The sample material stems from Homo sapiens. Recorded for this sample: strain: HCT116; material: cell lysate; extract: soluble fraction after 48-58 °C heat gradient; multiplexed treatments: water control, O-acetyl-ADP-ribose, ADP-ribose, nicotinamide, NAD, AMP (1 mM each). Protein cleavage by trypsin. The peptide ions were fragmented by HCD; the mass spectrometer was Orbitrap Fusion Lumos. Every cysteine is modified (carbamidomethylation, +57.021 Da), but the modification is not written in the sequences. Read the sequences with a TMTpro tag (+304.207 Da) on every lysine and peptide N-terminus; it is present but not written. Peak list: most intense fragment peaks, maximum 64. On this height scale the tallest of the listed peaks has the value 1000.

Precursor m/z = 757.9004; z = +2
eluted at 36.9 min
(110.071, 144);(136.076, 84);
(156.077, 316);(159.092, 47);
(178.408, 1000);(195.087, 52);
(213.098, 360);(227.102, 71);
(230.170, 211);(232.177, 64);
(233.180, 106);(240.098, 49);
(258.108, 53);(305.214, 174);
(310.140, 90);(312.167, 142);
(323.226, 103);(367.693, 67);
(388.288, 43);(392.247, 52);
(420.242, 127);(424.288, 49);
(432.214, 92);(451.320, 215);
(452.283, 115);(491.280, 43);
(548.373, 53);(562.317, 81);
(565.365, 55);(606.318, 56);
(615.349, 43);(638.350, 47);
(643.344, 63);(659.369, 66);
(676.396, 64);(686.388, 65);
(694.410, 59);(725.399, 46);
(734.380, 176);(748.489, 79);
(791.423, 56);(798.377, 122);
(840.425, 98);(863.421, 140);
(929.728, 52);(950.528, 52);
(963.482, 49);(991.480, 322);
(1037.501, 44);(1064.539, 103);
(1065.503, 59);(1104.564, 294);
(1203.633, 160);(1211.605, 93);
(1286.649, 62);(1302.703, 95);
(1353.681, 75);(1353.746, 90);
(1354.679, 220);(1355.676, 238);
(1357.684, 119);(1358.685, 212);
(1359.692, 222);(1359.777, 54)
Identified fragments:
| m/z | ion |
|---|---|
| 110.071 | immonium H |
| 156.077 | y1 |
| 159.092 | immonium W |
| 195.087 | y2-18 |
| 213.098 | y2 |
| 305.214 | cleaved tag |
| 312.167 | y3 |
| 392.247 | a1 |
| 420.242 | b1 |
| 606.318 | b2 |
| 734.380 | b3 |
| 863.421 | b4 |
| 963.482 | a5 |
| 991.480 | b5 |
| 1104.564 | b6 |
| 1203.633 | b7 |
| 1302.703 | b8 |
Possible identities:
  DWQEQLVVGH 99%
Modifications: only the fixed ones
Calculated mass: 1513.7850 Da
Share of listed intensity explained: 34%
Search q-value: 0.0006
Protein's organism: Homo sapiens
Observed mass: 1513.786 Da
Specificity: one end was not made by the enzyme